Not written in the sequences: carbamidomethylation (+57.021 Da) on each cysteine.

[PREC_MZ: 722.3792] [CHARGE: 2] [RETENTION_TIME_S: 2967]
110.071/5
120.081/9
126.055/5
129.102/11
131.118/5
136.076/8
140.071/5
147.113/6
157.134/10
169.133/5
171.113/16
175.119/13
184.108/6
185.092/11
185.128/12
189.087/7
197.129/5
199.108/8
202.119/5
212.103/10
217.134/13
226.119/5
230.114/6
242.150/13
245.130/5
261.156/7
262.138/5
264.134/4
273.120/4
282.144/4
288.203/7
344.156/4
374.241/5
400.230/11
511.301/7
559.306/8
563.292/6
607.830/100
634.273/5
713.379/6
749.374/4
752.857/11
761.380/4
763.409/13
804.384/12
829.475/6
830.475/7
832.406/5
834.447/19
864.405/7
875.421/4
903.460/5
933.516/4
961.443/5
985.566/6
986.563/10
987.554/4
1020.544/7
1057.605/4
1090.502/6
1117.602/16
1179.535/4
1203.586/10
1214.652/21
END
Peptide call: QTPPSVASLYPQR
Certainty: 90%
Mods: none; Calculated monoisotopic mass: 1442.7518 Da; Bond coverage: 9 of 12; Protein: Alpha-2-macroglobulin (MXAN_2974, Q1D840); Observed mass: 1442.744 Da
Peak annotations: 136.076 (immonium Y), 171.113 (int(VA)), 175.119 (y1+), 185.092 (int(PS)), 199.108 (int(TP)), 202.119 (a2+), 212.103 (b2-H2O+), 226.119 (int(PQ)), 230.114 (b2+), 264.134 (int(PPS-H2O)), 282.144 (int(PPS)), 400.230 (y3+), 559.306 (y10++), 563.292 (y4+), 607.830 (y11++), 713.379 (prec-H2O++), 763.409 (y6+), 834.447 (y7+), 933.516 (y8+), 1020.544 (y9+), 1117.602 (y10+), 1214.652 (y11+)

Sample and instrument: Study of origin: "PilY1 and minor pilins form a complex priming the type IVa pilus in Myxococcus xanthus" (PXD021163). The biological source of the sample is Myxococcus xanthus DK 1622. The study asks how PilY1 and four minor pilins contribute to type IVa pilus extension in Myxococcus xanthus. Label-free proteomics was used on whole-cell extracts of cells grown on CTT agar and on pull-downs of tagged PilY1.3 or PilW3 against tagged GFP controls, to find interaction partners within the pilus machine. Conditions of this sample: strain: DK1622 derivative. enzyme=trypsin. Data acquired on Q Exactive.